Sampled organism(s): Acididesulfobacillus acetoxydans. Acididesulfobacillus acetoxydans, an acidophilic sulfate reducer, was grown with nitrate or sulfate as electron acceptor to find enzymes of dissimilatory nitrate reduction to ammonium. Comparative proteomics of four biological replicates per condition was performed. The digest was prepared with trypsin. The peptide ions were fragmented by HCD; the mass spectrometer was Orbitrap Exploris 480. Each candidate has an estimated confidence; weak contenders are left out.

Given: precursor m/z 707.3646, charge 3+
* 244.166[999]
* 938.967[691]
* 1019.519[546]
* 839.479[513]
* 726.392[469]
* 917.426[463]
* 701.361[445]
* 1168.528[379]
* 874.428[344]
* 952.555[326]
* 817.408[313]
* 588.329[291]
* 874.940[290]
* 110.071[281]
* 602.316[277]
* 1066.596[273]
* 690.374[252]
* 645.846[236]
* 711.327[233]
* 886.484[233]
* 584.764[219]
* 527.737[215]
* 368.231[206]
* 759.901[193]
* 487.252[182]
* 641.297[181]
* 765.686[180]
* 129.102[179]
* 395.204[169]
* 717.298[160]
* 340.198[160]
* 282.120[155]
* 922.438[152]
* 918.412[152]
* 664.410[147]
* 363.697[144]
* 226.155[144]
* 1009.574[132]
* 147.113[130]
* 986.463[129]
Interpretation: IREAGAQLIGGHSIDDNEPK (very strong)
Chemical formula: C89H146N28O32
Calculated monoisotopic mass: 2119.0658 Da
Precursor mass error: +2.9 ppm
Cleavages seen: 13 of 19
Protein: Selenide, water dikinase (selD, A0A8S0VYD3)
Peaks accounted for: 244.166: y2+, 938.967: b18++, 839.479: b8+, 726.392: b7+, 917.426: y8+, 701.361: p-H2O+++, 1168.528: y11+, 874.428: b17++, 952.555: b9+, 817.408: b16++, 110.071: Imm-H, 1066.596: b11+, 645.846: b13++, 584.764: y11++, 527.737: y9++, 759.901: b15++, 487.252: y4+, 641.297: y12++, 129.102: y1-H2O+, 395.204: GHSI internal, 717.298: y6+, 282.120: GHS internal, 363.697: b7++, 226.155: y2-H2O+, 1009.574: b10+, 147.113: y1+